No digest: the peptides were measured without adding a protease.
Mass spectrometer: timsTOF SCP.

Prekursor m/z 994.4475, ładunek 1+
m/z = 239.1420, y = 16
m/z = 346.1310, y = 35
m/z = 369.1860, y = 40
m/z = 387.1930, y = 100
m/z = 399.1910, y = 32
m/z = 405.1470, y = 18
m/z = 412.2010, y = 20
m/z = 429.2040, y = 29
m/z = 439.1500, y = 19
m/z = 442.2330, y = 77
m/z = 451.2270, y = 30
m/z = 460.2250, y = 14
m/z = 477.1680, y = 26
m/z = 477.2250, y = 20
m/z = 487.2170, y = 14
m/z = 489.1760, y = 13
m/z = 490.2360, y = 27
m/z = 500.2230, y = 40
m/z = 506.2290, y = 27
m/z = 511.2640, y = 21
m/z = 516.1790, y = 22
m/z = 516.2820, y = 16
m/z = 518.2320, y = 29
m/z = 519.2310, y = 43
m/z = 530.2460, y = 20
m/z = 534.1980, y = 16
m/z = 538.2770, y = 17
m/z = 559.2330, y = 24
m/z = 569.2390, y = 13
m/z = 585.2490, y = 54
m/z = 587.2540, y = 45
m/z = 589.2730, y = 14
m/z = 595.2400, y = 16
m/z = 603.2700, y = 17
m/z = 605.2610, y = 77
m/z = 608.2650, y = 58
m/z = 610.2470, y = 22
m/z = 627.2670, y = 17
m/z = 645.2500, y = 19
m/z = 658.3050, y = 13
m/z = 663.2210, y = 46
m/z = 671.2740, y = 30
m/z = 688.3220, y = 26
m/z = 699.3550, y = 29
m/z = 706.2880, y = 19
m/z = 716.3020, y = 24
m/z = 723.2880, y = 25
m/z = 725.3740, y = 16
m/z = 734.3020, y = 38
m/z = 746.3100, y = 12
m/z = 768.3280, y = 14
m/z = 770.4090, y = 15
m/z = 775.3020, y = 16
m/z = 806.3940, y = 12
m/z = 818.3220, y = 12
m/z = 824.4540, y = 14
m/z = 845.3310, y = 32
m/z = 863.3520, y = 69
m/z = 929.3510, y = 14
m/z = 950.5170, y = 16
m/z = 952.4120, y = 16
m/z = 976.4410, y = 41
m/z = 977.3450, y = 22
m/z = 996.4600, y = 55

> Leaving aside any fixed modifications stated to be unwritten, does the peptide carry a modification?
Modifications to report: none.

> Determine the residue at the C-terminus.
L/I, leucine or isoleucine.

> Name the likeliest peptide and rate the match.
#1 SLADMSEEL, confident

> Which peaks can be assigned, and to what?
346.1310 int(SEE), 369.1860 b4-H2O+, 387.1930 b4+, 405.1470 int(ADMS), 477.1680 int(MSEE), 477.2250 y4+, 490.2360 a5+, 500.2230 b5-H2O+, 518.2320 b5+, 587.2540 b6-H2O+, 605.2610 b6+, 608.2650 y5+, 716.3020 b7-H2O+, 723.2880 y6+, 734.3020 b7+, 845.3310 b8-H2O+, 863.3520 b8+, 976.4410 prec-H2O+

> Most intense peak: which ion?
At m/z 387.1930: b4+, corresponding to the first 4 residues (SLAD), charge 1+.